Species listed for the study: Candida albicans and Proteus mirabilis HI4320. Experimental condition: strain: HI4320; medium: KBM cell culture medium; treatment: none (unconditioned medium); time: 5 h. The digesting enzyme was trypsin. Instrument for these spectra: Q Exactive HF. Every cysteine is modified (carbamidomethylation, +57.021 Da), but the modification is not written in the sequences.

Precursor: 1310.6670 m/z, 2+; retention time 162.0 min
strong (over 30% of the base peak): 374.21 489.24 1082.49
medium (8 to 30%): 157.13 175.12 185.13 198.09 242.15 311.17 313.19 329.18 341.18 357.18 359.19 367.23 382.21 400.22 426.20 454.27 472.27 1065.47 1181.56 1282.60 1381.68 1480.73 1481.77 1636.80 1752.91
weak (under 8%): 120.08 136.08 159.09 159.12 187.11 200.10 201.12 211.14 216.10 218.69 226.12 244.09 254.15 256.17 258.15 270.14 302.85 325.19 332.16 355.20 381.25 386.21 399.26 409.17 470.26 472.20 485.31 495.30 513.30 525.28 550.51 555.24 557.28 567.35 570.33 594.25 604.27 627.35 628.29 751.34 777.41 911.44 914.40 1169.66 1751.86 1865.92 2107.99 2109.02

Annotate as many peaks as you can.
120.08 is imm. F, 136.08 is imm. Y, 157.13 is a2, 175.12 is y1, 185.13 is b2, 198.09 is int(QS-H2O), 200.10 is int(AQ), 201.12 is int(SL), 216.10 is int(QS), 242.15 is int(IQ), 244.09 is int(GGE), 256.17 is int(GVV), 258.15 is int(SLG), 311.17 is int(IQS-H2O), 313.19 is b3, 329.18 is int(IQS), 332.16 is int(PAY), 357.18 is int(LGGE), 374.21 is y3, 382.21 is b4-H2O, 386.21 is int(QSLG), 399.26 is int(VVVT), 400.22 is b4, 485.31 is a5, 489.24 is y4, 495.30 is b5-H2O, 513.30 is b5, 570.33 is b6, 594.25 is int(PAYFD), 604.27 is y5, 627.35 is b7, 751.34 is y6, 914.40 is y7, 1065.47 is y9-NH3, 1082.49 is y9, 1181.56 is y10, 1282.60 is y11, 1381.68 is y12, 1480.73 is y13, 1751.86 is y16

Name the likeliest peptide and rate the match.
AIQSLGGELDGVVVTVPAYFDDAQR, probability 99%